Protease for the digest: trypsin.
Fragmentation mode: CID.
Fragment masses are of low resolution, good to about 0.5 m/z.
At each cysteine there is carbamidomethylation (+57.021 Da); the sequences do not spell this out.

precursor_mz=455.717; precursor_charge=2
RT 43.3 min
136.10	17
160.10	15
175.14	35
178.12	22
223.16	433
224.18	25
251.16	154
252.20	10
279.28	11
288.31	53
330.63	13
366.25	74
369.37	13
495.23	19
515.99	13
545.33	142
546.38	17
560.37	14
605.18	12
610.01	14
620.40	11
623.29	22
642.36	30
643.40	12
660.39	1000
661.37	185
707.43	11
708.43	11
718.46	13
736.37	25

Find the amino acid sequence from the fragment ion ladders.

The precursor is at m/z 455.717, its charge is 2+, and its neutral mass is 909.419 Da.

The y-ion series, read from the C-terminus, with a start of 19.018 (water plus a proton):
y1 175.14: +156.12 = R
y2 288.31: +113.17 = L/I
y4 545.33: +257.02 = a gap that could be A + W, or C(+57.02) + P, or E + K/Q, or R + T
y5 660.39: +115.06 = D
Delta (MH+ - last y): 250.04 = a gap that could be H + L/I, or S + Y

b series read N-terminus first; origin at a proton (1.007):
b2 251.16: +250.15 = a gap that could be H + L/I, or S + Y
b3 366.25: +115.09 = D
b4 495.23: +128.98 = E
b5 623.29: +128.06 = K/Q
b6 736.37: +113.08 = L/I
Remaining mass between the last b ion and MH+ - H2O: 156.05 = R

Partial sequence: <gap 250.15>DE(K/Q)LR. I and L are not distinguished.

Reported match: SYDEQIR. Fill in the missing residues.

The gap of 250.15 is SY, calculated 250.095.
Calculated mass 909.419 Da; observed 909.419 Da.

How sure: 99%
Labelled peaks: 175.14 (y1+), 288.31 (y2+), 545.33 (y4+), 660.39 (y5+), 251.16 (b2+), 366.25 (b3+), 495.23 (b4+), 623.29 (b5+), 736.37 (b6+), 642.36 (y5-H2O+), 223.16 (a2+), 546.38 (y4+ 13C), 661.37 (y5+ 13C)